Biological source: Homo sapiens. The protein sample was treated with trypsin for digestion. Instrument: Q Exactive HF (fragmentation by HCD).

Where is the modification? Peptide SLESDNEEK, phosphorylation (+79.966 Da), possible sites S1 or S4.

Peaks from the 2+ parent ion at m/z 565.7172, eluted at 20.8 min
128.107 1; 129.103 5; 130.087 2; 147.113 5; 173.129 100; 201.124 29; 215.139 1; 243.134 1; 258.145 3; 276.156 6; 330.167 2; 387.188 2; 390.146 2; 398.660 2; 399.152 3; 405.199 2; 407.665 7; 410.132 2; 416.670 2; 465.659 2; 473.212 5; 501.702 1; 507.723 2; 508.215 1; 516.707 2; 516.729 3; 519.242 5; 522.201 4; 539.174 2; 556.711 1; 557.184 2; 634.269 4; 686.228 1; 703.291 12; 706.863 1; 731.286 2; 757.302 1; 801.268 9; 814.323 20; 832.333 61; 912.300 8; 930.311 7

Checked against b2 at 201.124, y6 at 801.268 and y7 at 930.311: S4 fits, no fit for S1. The modification is located at S4, i.e. SLES[Phospho]DNEEK.

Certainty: almost certain, 99%
Peaks accounted for:
a2: 173.129
y7-H3PO4: 832.333
b2: 201.124
y6-H3PO4: 703.291
y6: 801.268
y7-H2O: 912.300
y7: 930.311
y2: 276.156
y1: 147.113
y4: 519.242
y8-H3PO4++: 473.212
y1-H2O: 129.103
y5: 634.269
y8++: 522.201
precursor-H3PO4++: 516.729
y2-H2O: 258.145
y3: 405.199
y7++: 465.659
b3: 330.167
y1-NH3: 130.087
int(LES[Phospho]): 410.132
y3-H2O: 387.188
y7-H3PO4++: 416.670
int(LE-CO): 215.139
int(LE): 243.134
precursor-H2O++: 556.711
b7-H3PO4: 757.302